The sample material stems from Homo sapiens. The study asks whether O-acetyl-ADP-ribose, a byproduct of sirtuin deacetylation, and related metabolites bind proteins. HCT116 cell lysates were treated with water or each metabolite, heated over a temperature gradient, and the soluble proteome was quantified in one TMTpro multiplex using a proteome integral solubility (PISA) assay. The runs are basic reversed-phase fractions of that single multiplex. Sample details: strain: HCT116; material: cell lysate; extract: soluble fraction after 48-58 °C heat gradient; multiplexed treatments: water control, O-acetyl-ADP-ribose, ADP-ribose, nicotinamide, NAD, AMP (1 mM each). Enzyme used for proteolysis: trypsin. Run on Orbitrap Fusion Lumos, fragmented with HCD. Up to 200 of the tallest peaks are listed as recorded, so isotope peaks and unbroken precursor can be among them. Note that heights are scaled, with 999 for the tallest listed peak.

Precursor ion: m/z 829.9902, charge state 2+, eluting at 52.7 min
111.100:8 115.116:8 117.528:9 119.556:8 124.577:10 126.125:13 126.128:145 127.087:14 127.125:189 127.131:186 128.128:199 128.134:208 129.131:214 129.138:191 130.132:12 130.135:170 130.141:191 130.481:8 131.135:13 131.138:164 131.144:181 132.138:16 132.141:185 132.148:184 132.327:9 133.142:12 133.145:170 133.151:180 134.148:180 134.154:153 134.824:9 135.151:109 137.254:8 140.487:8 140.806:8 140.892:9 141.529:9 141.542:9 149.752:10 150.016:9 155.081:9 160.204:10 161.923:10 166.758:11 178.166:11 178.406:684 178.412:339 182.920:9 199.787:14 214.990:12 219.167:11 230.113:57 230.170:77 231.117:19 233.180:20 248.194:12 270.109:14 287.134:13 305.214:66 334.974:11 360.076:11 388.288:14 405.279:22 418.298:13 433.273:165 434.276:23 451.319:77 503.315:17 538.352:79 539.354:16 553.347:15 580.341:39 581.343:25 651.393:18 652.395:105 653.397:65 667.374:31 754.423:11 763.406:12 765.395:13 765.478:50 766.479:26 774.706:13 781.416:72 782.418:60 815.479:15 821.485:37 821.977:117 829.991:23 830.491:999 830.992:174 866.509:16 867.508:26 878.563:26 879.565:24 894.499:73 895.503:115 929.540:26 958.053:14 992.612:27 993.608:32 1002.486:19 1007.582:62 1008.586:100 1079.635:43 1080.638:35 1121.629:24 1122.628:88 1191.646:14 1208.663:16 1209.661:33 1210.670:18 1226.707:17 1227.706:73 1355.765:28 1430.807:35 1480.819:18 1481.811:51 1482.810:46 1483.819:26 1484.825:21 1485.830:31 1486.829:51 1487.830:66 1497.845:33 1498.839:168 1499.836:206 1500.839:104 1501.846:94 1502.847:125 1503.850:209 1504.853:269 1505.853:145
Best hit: (tmtpro)-QFSNLLNSK(tmtpro) [99%]
Elemental formula: C62[13C]14H125N15[15N]4O21; Matched intensity: 47%; Bond coverage: 8 of 8; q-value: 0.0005; Neutral mass: 1657.966 Da; Cleavage: one end was not made by the enzyme
Explained peaks:
reporter 126.125
reporter 126.128
reporter 127.125
reporter 127.131
reporter 128.128
reporter 128.134
reporter 129.131
reporter 129.138
reporter 130.132
reporter 130.135
reporter 130.141
reporter 131.135
reporter 131.138
reporter 131.144
reporter 132.138
reporter 132.141
reporter 132.148
reporter 133.142
reporter 133.145
reporter 133.151
reporter 134.148
reporter 134.154
reporter 135.151
intact tag 305.214
a1 405.279
b1 433.273
b1 iso1 434.276
y1 451.319
y2 538.352
y2 iso1 539.354
b2 580.341
b2 iso1 581.343
y3 652.395
y3 iso1 653.397
b3 667.374
b4-H2O 763.406
y4 765.478
y4 iso1 766.479
b4 781.416
b4 iso1 782.418
prec++ 829.991
a5 866.509
y5 878.563
y5 iso1 879.565
b5 894.499
y6 992.612
y6 iso1 993.608
b6 1007.582
y7 1079.635
y7 iso1 1080.638
b7 1121.629
b8 1208.663
y8 1226.707